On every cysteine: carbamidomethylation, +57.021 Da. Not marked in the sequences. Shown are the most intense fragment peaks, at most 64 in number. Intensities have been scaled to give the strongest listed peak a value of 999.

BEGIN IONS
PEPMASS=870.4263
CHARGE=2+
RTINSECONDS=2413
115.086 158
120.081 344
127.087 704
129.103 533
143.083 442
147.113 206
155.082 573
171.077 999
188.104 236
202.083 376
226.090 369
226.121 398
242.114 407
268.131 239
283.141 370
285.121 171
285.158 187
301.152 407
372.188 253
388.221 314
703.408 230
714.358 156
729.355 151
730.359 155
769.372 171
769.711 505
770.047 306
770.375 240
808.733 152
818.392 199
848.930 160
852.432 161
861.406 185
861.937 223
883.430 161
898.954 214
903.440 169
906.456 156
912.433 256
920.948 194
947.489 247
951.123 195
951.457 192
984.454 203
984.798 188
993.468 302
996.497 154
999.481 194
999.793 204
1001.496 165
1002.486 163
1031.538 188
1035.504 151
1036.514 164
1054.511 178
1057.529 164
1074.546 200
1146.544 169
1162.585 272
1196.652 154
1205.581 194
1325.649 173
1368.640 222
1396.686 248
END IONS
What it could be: {"NSVAYMDQQTGNLK[Carbamyl]K": "highly likely"}
Modifications: carbamylation on K14; Chemical formula: C72H118N22O26S; Mass error: +4.1 ppm; Matched intensity: 20%; Backbone bonds with an ion: 7 of 14; Protein's organism: Pogona vitticeps; Neutral mass: 1738.838 Da
Peaks accounted for:
129.103 y1-H2O
147.113 y1
202.083 b2
283.141 b3-H2O
301.152 b3
372.188 b4
703.408 y6
861.406 parent-H2O++
1057.529 y9-NH3
1074.546 y9
1205.581 y10
1368.640 y11

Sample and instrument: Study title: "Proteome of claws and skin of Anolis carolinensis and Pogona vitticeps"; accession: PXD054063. The study covers Anolis carolinensis and Pogona vitticeps. Experimental condition: material: back skin. Proteolysis: trypsin. Instrument and fragmentation method: Orbitrap Exploris 480, HCD.